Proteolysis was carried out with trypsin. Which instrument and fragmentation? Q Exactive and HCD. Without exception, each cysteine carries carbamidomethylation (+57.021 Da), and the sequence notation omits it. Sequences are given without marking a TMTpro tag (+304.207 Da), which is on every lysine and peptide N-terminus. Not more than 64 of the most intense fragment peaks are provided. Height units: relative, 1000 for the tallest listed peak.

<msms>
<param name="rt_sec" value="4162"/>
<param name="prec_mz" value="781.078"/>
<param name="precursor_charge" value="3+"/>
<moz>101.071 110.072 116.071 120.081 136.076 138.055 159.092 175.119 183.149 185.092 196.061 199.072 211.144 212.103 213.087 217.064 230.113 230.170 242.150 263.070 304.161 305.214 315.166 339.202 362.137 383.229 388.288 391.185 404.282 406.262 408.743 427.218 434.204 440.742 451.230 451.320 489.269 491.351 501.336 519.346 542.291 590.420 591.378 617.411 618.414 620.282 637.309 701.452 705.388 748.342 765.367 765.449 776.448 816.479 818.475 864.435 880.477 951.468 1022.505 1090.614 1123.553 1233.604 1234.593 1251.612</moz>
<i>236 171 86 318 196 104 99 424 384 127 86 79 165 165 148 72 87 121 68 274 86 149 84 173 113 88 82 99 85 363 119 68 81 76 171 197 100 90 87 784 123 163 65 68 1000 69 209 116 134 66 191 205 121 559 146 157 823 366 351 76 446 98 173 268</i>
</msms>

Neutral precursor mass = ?
2340.212 Da. Working: subtract the proton mass 1.00728 from the m/z, then multiply by 3.

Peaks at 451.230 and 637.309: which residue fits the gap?
The spacing of 186.079 matches tryptophan (W), whose residue mass is 186.079.

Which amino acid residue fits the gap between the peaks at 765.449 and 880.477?
Peak-to-peak difference 115.028; matches aspartate (D), residue mass 115.027.

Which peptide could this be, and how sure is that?
TLVM[Oxidation]DPLQTASVQWFER [high, 99%]

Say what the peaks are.
imm(Q) 101.071, imm(F) 120.081, imm(W) 159.092, y1 175.119, int PL-CO 183.149, int DP-CO 185.092, int PL 211.144, int QT-H2O 212.103, int DP 213.087, int QT 230.113, int LQ 242.150, int M[Oxidation]D 263.070, y2 304.161, tag ion 305.214, int SVQ 315.166, int PLQ 339.202, int VM[Oxidation]D 362.137, b1 406.262, y3-NH3 434.204, y3 451.230, a2 491.351, b2-H2O 501.336, b2 519.346, a3 590.420, b3 618.414, y4-NH3 620.282, y4 637.309, b4-CH4SO 701.452, y5-NH3 748.342, y5 765.367, b4 765.449, b5-CH4SO 816.479, y6 864.435, b5 880.477, y7 951.468, y8 1022.505, b7 1090.614, y9 1123.553, y10-H2O 1233.604, y10-NH3 1234.593, y10 1251.612